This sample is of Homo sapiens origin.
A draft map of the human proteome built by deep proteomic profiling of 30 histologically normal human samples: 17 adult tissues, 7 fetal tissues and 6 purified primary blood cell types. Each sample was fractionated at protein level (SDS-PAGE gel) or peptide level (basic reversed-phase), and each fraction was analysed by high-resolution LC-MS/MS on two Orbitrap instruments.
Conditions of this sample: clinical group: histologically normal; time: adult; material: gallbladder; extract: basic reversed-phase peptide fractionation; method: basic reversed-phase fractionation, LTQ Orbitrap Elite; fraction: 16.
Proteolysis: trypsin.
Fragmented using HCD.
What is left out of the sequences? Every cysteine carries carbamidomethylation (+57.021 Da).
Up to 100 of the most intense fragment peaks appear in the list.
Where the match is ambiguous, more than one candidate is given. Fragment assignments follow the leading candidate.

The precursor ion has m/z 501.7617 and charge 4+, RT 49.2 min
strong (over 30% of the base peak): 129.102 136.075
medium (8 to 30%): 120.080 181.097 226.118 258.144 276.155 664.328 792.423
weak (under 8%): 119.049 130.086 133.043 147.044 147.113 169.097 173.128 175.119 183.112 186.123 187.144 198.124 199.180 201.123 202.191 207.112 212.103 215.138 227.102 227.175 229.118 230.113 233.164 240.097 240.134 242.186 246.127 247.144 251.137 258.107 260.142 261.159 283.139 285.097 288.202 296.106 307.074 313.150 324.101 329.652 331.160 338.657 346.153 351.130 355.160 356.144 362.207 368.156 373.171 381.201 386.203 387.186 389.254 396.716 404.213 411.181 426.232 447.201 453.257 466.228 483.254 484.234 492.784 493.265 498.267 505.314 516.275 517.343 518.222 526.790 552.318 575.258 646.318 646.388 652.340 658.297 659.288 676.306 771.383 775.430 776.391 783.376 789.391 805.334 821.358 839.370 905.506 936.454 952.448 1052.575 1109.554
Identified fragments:
mz,ion
147.113,y1
276.155,y2
404.213,y3
251.137,y4^2+
664.328,y5
792.423,y6
396.716,y6^2+
905.506,y7
453.257,y7^2+
1052.575,y8
526.790,y8^2+
324.101,b2
839.370,b7
952.448,b8
129.102,y1-H2O
130.086,y1-NH3
258.144,y2-H2O
386.203,y3-H2O
387.186,y3-NH3
483.254,y4-H2O
484.234,y4-NH3
646.318,y5-H2O
821.358,b7-H2O
411.181,b7-H2O^2+
296.106,a2
186.123,internal-GK
187.144,internal-TI-CO
198.124,internal-PQ-CO
212.103,internal-TQ-H2O
215.138,internal-TI
226.118,internal-PQ
230.113,internal-TQ
233.164,internal-IF-CO
240.097,internal-QE-H2O
242.186,internal-LK
258.107,internal-QE
261.159,internal-IF
313.150,internal-TQT-H2O
331.160,internal-TQT
346.153,internal-CGK
355.160,internal-PQE
362.207,internal-TIF
389.254,internal-FLK
447.201,internal-CGKT
518.222,internal-YPQE
552.318,internal-FLKY
120.080,Imm-F
133.043,Imm-C(cam)
136.075,Imm-Y
Sequences that fit:
1) YCGKTQTIFLKYPQEK | 99%
Molecular formula: C92H142N22O26S
Precursor mass error: -0.5 ppm
Matched intensity: 72%
Bonds covered: 10 of 15
Protein's organism: Homo sapiens
Measured neutral mass: 2003.018 Da